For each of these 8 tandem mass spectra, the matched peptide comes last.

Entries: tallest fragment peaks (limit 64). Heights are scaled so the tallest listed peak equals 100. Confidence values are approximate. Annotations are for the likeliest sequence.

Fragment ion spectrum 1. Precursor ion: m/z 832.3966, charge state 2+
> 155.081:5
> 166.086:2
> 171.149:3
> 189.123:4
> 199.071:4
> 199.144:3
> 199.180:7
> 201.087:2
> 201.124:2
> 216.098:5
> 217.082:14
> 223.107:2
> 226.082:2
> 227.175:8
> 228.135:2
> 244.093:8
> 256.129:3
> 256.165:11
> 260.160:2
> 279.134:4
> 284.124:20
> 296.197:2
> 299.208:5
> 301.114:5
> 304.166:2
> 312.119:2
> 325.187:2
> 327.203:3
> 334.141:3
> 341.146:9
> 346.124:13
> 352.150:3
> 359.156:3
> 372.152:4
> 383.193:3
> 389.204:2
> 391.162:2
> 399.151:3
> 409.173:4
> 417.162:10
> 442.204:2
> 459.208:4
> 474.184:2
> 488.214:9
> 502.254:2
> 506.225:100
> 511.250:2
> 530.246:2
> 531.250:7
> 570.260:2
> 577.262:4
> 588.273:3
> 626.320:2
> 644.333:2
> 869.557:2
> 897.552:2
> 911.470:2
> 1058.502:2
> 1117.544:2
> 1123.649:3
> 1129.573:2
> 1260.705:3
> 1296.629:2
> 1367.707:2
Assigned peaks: y2 at 304.166, b2 at 244.093, b3 at 301.114, b4 at 372.152, b9 at 911.470, b10 at 1058.502, y4-NH3 at 488.214, y5-H2O at 588.273, y10-CH4SO at 1129.573, b2-H2O at 226.082, b13-CH4SO at 1296.629, a2 at 216.098
Interpretation: NEGAVVRNAM(+15.99)TSNVW
Est. probability: 90%
Precursor mass error: +0.1 ppm | Bond coverage: 6 of 14 | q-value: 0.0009

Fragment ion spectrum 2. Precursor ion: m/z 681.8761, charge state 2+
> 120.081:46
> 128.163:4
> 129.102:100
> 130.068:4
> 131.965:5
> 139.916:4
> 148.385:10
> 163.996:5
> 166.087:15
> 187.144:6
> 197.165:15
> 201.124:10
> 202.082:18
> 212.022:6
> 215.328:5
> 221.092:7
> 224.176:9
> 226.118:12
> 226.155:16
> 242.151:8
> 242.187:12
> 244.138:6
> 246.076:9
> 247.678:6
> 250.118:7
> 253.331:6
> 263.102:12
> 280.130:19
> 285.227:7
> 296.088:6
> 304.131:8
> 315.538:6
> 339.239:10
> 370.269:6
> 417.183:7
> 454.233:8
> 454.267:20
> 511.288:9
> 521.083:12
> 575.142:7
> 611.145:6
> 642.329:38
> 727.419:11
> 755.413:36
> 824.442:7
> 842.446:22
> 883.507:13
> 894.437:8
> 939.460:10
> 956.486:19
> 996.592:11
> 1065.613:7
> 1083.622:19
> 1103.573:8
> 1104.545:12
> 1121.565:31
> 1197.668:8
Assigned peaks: y1 at 166.087, y2 at 280.130, y10 at 1121.565, b2 at 242.187, b3 at 339.239, b8 at 883.507, b9 at 996.592, b10 at 1083.622, b11 at 1197.668, y2-NH3 at 263.102, y10-NH3 at 1104.545, b2-H2O at 224.176, b10-H2O at 1065.613, internal IDGM at 417.183, internal PKID at 454.267, internal PKIDG at 511.288, internal PKIDGM at 642.329, immonium F at 120.081
Interpretation: KIPKIDGMLSNF
Est. probability: 99%
Precursor mass error: -0.0 ppm | Bond coverage: 6 of 11 | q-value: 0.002

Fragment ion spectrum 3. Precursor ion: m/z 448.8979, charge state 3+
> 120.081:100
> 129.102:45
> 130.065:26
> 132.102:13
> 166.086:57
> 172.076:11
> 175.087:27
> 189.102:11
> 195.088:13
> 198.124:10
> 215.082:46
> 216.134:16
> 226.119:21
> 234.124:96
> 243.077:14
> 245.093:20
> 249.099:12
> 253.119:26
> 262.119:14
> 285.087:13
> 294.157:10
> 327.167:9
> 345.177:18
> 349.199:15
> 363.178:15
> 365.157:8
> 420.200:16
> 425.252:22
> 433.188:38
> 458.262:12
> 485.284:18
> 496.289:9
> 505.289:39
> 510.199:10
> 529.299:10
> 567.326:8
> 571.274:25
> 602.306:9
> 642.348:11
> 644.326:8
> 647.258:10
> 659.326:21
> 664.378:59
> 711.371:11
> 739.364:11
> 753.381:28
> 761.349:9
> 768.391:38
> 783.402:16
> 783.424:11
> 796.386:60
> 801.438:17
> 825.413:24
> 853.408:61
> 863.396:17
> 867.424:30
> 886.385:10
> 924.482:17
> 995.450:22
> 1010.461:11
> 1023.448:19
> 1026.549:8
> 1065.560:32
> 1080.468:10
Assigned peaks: y1 at 132.102, y4 at 425.252, y5 at 496.289, y6 at 567.326, y7 at 664.378, y8 at 801.438, y10 at 1026.549, b2 at 262.119, b2-NH3 at 245.093, a2 at 234.124, internal HGV at 294.157, internal PQH at 363.178, internal GPQH at 420.200, internal PQHPAA at 602.306, immonium F at 120.081
Interpretation: NFGPQHPAAHGVL
Est. probability: 99%
Precursor mass error: -1.2 ppm | Bond coverage: 8 of 12 | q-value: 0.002

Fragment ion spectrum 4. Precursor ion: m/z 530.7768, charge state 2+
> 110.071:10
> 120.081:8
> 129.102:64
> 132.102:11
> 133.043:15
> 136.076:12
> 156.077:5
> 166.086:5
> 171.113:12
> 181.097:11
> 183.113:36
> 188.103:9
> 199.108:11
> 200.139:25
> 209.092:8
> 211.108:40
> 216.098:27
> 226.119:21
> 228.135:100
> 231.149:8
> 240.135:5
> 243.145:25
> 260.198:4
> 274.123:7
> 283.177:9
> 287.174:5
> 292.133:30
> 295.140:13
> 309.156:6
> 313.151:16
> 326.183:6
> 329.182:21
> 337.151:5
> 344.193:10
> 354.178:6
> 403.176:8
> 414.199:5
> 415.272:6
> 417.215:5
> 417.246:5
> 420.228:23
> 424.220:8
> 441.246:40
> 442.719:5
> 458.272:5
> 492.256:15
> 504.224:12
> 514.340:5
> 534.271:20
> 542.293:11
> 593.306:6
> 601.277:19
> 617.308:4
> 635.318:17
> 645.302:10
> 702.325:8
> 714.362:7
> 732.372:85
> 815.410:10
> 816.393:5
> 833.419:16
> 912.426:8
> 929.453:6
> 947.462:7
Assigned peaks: y1 at 132.102, y2 at 292.133, y3 at 420.228, y4 at 534.271, y5 at 635.318, y6 at 732.372, y7 at 833.419, y7^2 at 417.215, y8 at 947.462, b2 at 228.135, b3 at 329.182, b8 at 929.453, y2-H2O at 274.123, y5-H2O at 617.308, y5-H2O^2 at 309.156, y6-H2O at 714.362, y7-H2O at 815.410, y7-NH3 at 816.393, b2-NH3 at 211.108, b8-NH3 at 912.426, a2 at 200.139, internal TP-CO at 171.113, internal TP-H2O at 181.097, internal NT-CO at 188.103, internal TP at 199.108, internal NT at 216.098, internal NK at 243.145, internal NTP-H2O at 295.140, internal NTP at 313.151, internal TNK-H2O at 326.183, internal TNK at 344.193, internal NKC(+57.02) at 403.176, internal NTPT at 414.199, internal PTNK at 441.246, internal TNKC(+57.02) at 504.224, internal PTNKC(+57.02) at 601.277, immonium C(cam) at 133.043
Interpretation: LNTPTNKC(+57.02)L
Est. probability: 99%
Precursor mass error: +0.7 ppm | Bond coverage: 8 of 8 | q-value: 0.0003

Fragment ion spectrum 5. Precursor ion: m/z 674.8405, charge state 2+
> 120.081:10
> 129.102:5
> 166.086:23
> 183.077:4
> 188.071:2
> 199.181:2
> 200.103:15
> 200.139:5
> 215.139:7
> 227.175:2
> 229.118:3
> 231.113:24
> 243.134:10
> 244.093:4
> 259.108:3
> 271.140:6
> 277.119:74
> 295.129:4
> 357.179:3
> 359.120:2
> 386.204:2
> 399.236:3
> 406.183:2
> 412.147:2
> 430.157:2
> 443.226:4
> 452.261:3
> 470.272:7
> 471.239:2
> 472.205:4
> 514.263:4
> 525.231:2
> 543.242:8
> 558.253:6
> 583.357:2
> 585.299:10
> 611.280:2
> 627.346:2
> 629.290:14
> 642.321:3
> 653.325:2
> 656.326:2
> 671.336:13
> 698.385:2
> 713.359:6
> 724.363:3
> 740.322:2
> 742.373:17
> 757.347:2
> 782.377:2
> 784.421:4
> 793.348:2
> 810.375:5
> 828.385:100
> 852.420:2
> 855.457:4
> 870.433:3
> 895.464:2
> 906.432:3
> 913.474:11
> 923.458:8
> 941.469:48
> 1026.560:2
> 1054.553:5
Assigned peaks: y1 at 166.086, y2 at 295.129, b2 at 200.103, b3 at 271.140, b4 at 399.236, b5 at 470.272, b6 at 585.299, b7 at 642.321, b8 at 713.359, b8^2 at 357.179, b9 at 828.385, b10 at 941.469, b10^2 at 471.239, b11 at 1054.553, y2-H2O at 277.119, b2-NH3 at 183.077, b5-H2O at 452.261, b9-H2O at 810.375, b9-NH3^2 at 406.183, b10-H2O at 923.458, a10 at 913.474, a11 at 1026.560, internal LI-CO at 199.181, internal AK at 200.139, internal IE-CO at 215.139, internal LI at 227.175, internal DL at 229.118, internal IE at 243.134, internal ADG at 244.093, internal DGAD at 359.120, internal AKAD at 386.204, immonium F at 120.081
Interpretation: AQAKADGADLIEF
Est. probability: 99%
Precursor mass error: -0.4 ppm | Bond coverage: 11 of 12 | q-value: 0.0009

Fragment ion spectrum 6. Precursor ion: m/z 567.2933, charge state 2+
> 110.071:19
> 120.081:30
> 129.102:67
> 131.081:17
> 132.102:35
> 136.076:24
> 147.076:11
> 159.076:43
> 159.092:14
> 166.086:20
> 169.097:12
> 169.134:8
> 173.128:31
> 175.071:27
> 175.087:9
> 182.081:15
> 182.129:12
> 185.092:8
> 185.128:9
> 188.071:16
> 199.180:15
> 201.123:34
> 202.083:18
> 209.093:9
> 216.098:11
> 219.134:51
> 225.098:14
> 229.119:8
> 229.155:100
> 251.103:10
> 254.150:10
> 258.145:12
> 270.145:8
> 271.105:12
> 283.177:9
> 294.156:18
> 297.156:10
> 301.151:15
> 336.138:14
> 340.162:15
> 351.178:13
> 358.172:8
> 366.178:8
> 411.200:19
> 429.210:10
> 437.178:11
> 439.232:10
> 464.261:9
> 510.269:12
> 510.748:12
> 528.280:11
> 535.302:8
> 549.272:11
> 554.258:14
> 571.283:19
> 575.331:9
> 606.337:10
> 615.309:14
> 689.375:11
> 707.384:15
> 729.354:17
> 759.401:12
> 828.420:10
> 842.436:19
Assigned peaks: y1 at 132.102, y2 at 219.134, b2 at 159.076, b3 at 258.145, b6 at 429.210, b7 at 528.280, b8 at 615.309, b9 at 729.354, b10 at 828.420, y2-H2O at 201.123, b4-H2O at 297.156, b6-H2O at 411.200, b7-H2O at 510.269, a2 at 131.081, internal VSN at 301.151, internal GVSN at 358.172
Interpretation: SAVGGGVSNVSSL
Est. probability: 99%
Precursor mass error: -0.3 ppm | Bond coverage: 9 of 12 | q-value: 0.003

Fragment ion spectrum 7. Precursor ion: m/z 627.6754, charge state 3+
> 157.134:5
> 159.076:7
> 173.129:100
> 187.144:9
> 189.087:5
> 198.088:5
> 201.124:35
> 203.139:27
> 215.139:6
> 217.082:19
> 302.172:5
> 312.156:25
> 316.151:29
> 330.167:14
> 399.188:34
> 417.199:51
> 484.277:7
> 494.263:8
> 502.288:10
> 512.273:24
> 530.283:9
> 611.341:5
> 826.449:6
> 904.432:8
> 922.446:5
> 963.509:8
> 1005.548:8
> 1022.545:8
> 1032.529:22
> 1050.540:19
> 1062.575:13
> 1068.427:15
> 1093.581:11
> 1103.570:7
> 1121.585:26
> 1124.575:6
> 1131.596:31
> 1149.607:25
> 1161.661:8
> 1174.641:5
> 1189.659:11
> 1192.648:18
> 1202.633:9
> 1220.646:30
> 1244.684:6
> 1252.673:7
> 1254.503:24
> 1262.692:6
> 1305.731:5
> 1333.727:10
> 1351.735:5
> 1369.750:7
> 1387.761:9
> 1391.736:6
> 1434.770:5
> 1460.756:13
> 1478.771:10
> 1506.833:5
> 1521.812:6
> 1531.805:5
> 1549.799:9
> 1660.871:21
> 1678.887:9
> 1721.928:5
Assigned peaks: y2 at 203.139, y5 at 494.263, y10 at 1124.575, y11 at 1252.673, y12 at 1351.735, b2 at 201.124, b3 at 316.151, b4 at 417.199, b5 at 530.283, b10 at 1189.659, b12 at 1387.761, b15 at 1678.887, y12-H2O at 1333.727, b4-H2O at 399.188, b5-H2O at 512.273, b6-H2O at 611.341, b12-H2O at 1369.750, b15-H2O at 1660.871, a2 at 173.129, a5 at 502.288, a10 at 1161.661, internal SA at 159.076, internal TI-CO at 187.144, internal DT-CO at 189.087, internal TI at 215.139, internal DT at 217.082, internal LDT-H2O at 312.156, internal LDT at 330.167
Interpretation: SLDTIVKERFPTFGSAL
Est. probability: 99%
Precursor mass error: +0.0 ppm | Bond coverage: 9 of 16 | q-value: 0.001

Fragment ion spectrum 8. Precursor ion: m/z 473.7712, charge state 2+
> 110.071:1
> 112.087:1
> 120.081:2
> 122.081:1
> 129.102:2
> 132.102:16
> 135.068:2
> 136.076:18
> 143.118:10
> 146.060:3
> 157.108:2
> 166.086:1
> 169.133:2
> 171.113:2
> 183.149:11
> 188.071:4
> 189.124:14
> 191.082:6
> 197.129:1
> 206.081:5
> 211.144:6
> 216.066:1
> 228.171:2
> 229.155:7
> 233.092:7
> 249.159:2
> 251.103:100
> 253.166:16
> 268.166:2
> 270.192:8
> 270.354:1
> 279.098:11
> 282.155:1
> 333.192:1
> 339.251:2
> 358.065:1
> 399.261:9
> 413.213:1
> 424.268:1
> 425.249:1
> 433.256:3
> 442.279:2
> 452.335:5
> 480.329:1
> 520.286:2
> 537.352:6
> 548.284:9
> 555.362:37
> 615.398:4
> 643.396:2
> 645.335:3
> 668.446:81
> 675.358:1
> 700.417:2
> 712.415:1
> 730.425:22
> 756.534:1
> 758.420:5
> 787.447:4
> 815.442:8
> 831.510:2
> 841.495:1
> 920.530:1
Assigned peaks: y1 at 132.102, y2 at 189.124, y4 at 399.261, y5 at 555.362, y6 at 668.446, y7 at 831.510, b2 at 279.098, b4 at 548.284, b5 at 645.335, b6 at 758.420, b7 at 815.442, y2-H2O at 171.113, a2 at 251.103, a4 at 520.286, a6 at 730.425, a7 at 787.447, internal PI-CO at 183.149, internal PI at 211.144, internal PIG at 268.166, internal LR at 270.192, internal RPIG at 424.268, internal YLR at 433.256, internal LRPI at 480.329, immonium R-NH3 at 112.087, immonium Y at 136.076
Interpretation: DYLRPIGL
Est. probability: 99%
Precursor mass error: -0.5 ppm | Bond coverage: 7 of 7 | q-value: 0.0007

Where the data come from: In terms of species, the sample is from Caenorhabditis elegans. The enzyme used for digestion was chymotrypsin.